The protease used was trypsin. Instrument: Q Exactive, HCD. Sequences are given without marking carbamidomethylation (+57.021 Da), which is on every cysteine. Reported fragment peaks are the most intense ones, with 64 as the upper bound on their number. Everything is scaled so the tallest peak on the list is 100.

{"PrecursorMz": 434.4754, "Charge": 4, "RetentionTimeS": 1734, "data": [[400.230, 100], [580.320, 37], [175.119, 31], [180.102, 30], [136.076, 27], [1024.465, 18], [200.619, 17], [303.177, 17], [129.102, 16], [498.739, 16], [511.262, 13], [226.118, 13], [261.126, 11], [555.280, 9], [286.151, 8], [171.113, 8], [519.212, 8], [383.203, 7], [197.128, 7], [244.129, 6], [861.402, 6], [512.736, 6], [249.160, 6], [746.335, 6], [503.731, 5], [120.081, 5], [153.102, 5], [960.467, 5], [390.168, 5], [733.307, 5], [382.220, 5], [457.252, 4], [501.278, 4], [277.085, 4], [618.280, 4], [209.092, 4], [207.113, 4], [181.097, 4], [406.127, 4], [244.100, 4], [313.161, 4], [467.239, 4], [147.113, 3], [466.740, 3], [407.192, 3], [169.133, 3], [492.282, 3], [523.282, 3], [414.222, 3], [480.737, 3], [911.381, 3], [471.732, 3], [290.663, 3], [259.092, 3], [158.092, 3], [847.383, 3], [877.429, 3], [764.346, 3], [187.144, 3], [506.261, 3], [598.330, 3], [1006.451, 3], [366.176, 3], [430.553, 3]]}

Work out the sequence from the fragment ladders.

The precursor ion (m/z 434.4754, charge 4+) has a neutral mass of 1733.872 Da.

y ladder, read from the C-terminal end, beginning with water plus a proton (19.018):
y1 175.119: +156.101 = R
y2 303.177: +128.058 = Q
y3 400.230: +97.053 = P
y4 501.278: +101.048 = T
y5 598.330: +97.052 = P
The last y ion falls 1136.55 short of MH+, which corresponds to unidentified residues

We read the b series from the N-terminus, starting from a proton (1.007):
b2 261.126: +260.119 = tentatively L/I + M(+15.99), or P + Y, order unknown
b3 390.168: +129.042 = E
b4 519.212: +129.044 = E
b5 618.280: +99.068 = V
b6 733.307: +115.027 = D
b7 861.402: +128.095 = K
b8 1024.465: +163.063 = Y

From b 1024.465, y 598.330 and the neutral mass: 113.09 = L/I

What the steps support is [260.119 Da]EEVDKYLPTPQR; they leave the rest open. L stands for leucine or isoleucine, which have the same mass.

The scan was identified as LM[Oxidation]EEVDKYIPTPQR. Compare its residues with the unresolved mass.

260.119 = LM[Oxidation] (calculated 260.119)
Peptide mass: 1733.866 Da (calculated).

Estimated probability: 99%
Peaks accounted for: Imm-Y = 136.076 | y1-NH3 = 158.092 | y1 = 175.119 | b2-CH4SO = 197.128 | y3²⁺ = 200.619 | int(PQ) = 226.118 | int(DK) = 244.129 | int(EE) = 259.092 | b2 = 261.126 | int(M[Oxidation]E) = 277.085 | y2-NH3 = 286.151 | y5-H2O²⁺ = 290.663 | y2 = 303.177 | y3-H2O = 382.220 | y3-NH3 = 383.203 | b3 = 390.168 | y3 = 400.230 | int(M[Oxidation]EE) = 406.127 | int(DKY) = 407.192 | y4 = 501.278 | b8-H2O²⁺ = 503.731 | int(VDKY) = 506.261 | b8²⁺ = 512.736 | b4 = 519.212 | y5-H2O = 580.320 | y5 = 598.330 | b5 = 618.280 | b6 = 733.307 | b7 = 861.402 | b8-CH4SO = 960.467 | b8-H2O = 1006.451 | b8 = 1024.465